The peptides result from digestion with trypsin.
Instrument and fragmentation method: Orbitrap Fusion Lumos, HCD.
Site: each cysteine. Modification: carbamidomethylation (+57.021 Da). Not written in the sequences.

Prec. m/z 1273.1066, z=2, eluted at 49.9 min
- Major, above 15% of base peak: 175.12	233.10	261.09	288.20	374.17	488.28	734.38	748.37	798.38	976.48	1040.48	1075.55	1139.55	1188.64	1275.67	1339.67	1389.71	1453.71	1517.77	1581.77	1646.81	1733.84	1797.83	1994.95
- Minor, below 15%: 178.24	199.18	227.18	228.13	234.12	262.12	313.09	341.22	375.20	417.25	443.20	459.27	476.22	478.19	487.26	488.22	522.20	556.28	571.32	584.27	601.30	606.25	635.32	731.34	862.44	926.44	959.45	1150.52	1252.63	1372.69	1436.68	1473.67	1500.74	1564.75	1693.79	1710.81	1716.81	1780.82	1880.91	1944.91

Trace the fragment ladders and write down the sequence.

With m/z 1273.1066 and charge 2+, the precursor has a neutral mass of 2544.199 Da.

Starting from water plus a proton (19.018), the y series reads from the C-terminus:
y1 175.12: +156.10 = R
y2 288.20: +113.08 = L/I
y3 417.25: +129.05 = E
y4 488.28: +71.03 = A
y5 635.32: +147.04 = M(+15.99)
y6 798.38: +163.06 = Y
y7 926.44: +128.06 = Q
y8 1040.48: +114.04 = N
y9 1139.55: +99.07 = V
y10 1252.63: +113.08 = L/I
y11 1339.67: +87.04 = S
y12 1453.71: +114.04 = N
y13 1581.77: +128.06 = Q
y14 1710.81: +129.04 = E
y15 1797.83: +87.02 = S
y16 1944.91: +147.08 = F
Interval from the last y ion to the full peptide (MH+): 600.30 = a stretch that the mass alone does not identify

b series (read from the N-terminus; start 1.007, a proton):
b2 261.09: +260.08 = a gap consistent with E + M
b3 374.17: +113.08 = L/I
b4 487.26: +113.09 = L/I
b5 601.30: +114.04 = N
b6 748.37: +147.07 = F

Together the steps give (260.08 Da)LLNFSEQNSLVNQYM(ox)AELR, with each open stretch written as its mass. I and L are not distinguished.

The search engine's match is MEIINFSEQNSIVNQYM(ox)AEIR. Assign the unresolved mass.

- ME: calculated 260.083, observed 260.08
The whole peptide comes to 2544.199 Da, against 2544.199 measured.

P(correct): 0.99
Matched peaks: {"y1": 175.12, "internal II-CO": 199.18, "internal II": 227.18, "internal IN": 228.13, "a2": 233.10, "internal NF-CO": 234.12, "b2": 261.09, "internal NF": 262.12, "y2": 288.20, "internal IIN": 341.22, "b3": 374.17, "internal INF": 375.20, "y3": 417.25, "a4": 459.27, "internal NFSE": 478.19, "b4": 487.26, "y4": 488.28, "y5-CH4SO": 571.32, "b5-NH3": 584.27, "b5": 601.30, "y5": 635.32, "b6-NH3": 731.34, "y6-CH4SO": 734.38, "b6": 748.37, "y6": 798.38, "y7-CH4SO": 862.44, "y7": 926.44, "y8-CH4SO": 976.48, "y8": 1040.48, "y9-CH4SO": 1075.55, "y9": 1139.55, "y10-CH4SO": 1188.64, "y10": 1252.63, "y11-CH4SO": 1275.67, "y11": 1339.67, "y12-CH4SO": 1389.71, "y12-NH3": 1436.68, "y12": 1453.71, "y13-CH4SO": 1517.77, "y13-NH3": 1564.75, "y13": 1581.77, "y14-CH4SO": 1646.81, "y14-NH3": 1693.79, "y14": 1710.81, "y15-CH4SO": 1733.84, "y15-NH3": 1780.82, "y15": 1797.83, "y16-CH4SO": 1880.91, "y16": 1944.91, "y17-CH4SO": 1994.95}